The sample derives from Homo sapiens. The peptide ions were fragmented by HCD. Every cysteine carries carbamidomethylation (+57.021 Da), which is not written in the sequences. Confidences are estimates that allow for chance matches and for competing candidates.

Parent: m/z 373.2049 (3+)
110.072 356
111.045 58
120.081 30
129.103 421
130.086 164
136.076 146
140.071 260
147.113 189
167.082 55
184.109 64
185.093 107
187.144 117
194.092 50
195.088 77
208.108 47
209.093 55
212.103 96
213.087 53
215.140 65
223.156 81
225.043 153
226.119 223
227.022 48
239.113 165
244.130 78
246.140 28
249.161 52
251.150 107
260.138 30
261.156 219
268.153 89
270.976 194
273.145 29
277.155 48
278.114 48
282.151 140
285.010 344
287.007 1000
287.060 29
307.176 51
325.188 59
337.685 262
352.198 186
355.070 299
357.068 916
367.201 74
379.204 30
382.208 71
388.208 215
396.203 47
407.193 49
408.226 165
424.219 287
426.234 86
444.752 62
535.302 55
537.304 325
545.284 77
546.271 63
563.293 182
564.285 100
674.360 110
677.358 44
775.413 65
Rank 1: QTLTHIYNK [secure, 99%]
Modified residues: none; From protein: UDP-glucose:glycoprotein glucosyltransferase 1 (UGGT1, Q9NYU2); Protein positions: 569-577; Protein's organism: Homo sapiens; Precursor neutral mass: 1116.593 Da
Matched peaks: 129.10 (y1-H2O+) | 110.07 (immonium H) | 537.30 (y4+) | 424.22 (y3+) | 337.69 (y5++) | 261.16 (y2+) | 388.21 (y6++) | 147.11 (y1+) | 352.20 (int. LTH) | 563.29 (b5-H2O+) | 130.09 (y1-NH3+) | 136.08 (immonium Y) | 282.15 (b5-H2O++) | 674.36 (y5+) | 212.10 (b2-H2O+) | 426.23 (b4-H2O+) | 244.13 (y2-NH3+) | 367.20 (p-H2O+++) | 775.41 (y6+) | 444.75 (y7++) | 325.19 (b3-H2O+) | 213.09 (b2-NH3+) | 407.19 (y3-NH3+) | 677.36 (b6-NH3+) | 379.20 (y6-H2O++)